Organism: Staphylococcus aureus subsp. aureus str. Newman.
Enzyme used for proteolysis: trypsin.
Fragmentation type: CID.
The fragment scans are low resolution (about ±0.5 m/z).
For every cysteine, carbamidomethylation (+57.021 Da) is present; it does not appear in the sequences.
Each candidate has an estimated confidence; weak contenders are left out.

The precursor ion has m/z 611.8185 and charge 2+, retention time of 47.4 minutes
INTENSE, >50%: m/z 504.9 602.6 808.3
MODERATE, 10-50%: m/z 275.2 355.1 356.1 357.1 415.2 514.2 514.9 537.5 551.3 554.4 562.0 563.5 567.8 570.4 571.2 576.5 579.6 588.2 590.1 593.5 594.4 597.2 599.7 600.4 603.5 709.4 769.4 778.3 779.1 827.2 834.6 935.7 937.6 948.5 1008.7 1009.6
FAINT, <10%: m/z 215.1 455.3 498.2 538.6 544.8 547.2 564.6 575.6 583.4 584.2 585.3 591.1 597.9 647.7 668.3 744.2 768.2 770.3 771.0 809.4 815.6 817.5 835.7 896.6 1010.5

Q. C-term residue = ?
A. K (lysine).

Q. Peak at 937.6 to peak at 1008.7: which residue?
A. With a residue mass of 71.0, alanine (A) matches the gap of 71.1.

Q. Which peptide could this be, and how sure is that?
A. DVAEVTAFDKK
Reliability: high

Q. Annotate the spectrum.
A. 215.1 (b2+), 275.2 (y2+), 415.2 (b4+), 504.9 (y9++), 514.2 (b5+), 537.5 (y4+), 554.4 (y10++), 602.6 (precursor-H2O++), 668.3 (b7-H2O+), 709.4 (y6+), 808.3 (y7+), 809.4 (y7+ iso1), 937.6 (y8+), 948.5 (b9+), 1008.7 (y9+), 1009.6 (y9+ iso1)

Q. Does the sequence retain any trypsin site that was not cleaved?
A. No cut occurred after K10, so the count is 1.